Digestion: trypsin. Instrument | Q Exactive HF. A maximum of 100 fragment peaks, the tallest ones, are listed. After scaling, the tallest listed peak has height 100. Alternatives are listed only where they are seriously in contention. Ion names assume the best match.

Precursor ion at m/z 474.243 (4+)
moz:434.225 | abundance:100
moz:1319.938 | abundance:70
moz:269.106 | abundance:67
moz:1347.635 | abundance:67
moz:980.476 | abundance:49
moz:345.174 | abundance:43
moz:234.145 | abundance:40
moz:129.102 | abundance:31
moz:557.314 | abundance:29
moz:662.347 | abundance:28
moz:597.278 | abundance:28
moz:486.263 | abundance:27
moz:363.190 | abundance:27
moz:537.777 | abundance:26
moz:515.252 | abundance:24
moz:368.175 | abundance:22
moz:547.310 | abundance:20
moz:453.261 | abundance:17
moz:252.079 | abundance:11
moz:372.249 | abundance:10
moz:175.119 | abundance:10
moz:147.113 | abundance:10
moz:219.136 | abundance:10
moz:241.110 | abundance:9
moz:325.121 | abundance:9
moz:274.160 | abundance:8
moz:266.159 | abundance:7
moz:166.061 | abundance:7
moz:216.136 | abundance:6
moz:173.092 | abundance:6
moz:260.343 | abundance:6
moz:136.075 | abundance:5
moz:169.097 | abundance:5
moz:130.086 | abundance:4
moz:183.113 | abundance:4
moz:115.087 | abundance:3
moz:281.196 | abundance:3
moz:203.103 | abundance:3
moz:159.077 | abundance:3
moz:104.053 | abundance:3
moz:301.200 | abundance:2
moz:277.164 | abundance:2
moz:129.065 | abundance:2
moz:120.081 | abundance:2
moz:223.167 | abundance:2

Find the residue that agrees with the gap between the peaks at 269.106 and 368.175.
The peaks are 99.069 apart, matching valine (V) with residue mass 99.068.

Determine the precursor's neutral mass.
The expression (m/z − 1.00728) × 4 evaluates to 1892.943 Da.

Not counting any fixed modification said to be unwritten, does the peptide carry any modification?
Modifications to report: none.

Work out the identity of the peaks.
104.053: imm. M
129.102: y(1)-H2O
130.086: y(1)-NH3
147.113: y(1)
159.077: int(TG)
173.092: y(3)-H2O²⁺
216.136: y(2)-H2O
234.145: y(2)
241.110: a(2)
269.106: b(2)
274.160: y(5)²⁺
345.174: y(3)-H2O
363.190: y(3)
368.175: b(3)
434.225: y(4)
537.777: b(9)²⁺
547.310: y(5)
662.347: y(6)
1347.635: b(12)

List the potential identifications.
MHVAQHKLETGDLAESK
Match confidence: very strong

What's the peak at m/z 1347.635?
At m/z 1347.635: b(12), corresponding to the first 12 residues (MHVAQHKLETGD), charge 1+.

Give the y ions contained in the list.
y1, y2, y3, y4, y5 and y6.

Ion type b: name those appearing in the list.
b2, b3, b9 and b12.